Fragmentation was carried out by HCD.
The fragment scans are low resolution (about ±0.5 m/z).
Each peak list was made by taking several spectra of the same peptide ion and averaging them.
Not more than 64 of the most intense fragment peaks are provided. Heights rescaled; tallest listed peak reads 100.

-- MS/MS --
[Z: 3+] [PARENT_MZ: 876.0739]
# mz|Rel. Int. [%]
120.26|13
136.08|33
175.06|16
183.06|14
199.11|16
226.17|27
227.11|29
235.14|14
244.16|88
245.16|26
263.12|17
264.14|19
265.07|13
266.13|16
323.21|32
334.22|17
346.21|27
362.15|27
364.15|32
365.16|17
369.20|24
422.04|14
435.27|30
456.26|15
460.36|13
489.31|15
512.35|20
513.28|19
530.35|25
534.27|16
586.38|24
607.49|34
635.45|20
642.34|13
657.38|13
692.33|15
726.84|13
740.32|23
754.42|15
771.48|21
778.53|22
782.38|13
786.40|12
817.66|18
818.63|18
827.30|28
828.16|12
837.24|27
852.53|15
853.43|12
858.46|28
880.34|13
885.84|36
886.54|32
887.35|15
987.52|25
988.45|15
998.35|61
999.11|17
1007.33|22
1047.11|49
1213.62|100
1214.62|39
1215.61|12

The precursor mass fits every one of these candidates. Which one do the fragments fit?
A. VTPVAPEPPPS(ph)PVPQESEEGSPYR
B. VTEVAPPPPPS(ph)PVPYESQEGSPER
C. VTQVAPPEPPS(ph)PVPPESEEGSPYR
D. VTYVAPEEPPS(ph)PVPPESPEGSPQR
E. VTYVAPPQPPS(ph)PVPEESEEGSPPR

E

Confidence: very strong, 99%
Explained peaks: 175.06: y1, 369.20: y3, 456.26: y4, 642.34: y6, 858.46: y8, 987.52: y9, 1213.62: y11, 607.49: y11++, 885.84: y16++, 998.35: y18++, 1047.11: y19++, 364.15: b3, 534.27: b5, 754.42: y7-NH3, 346.21: b3-H2O, 771.48: y7 or b15-H3PO4++, 837.24: y16-H3PO4++ or y15++, 136.08: imm. Y, 988.45: y9 13C, 1214.62: y11 13C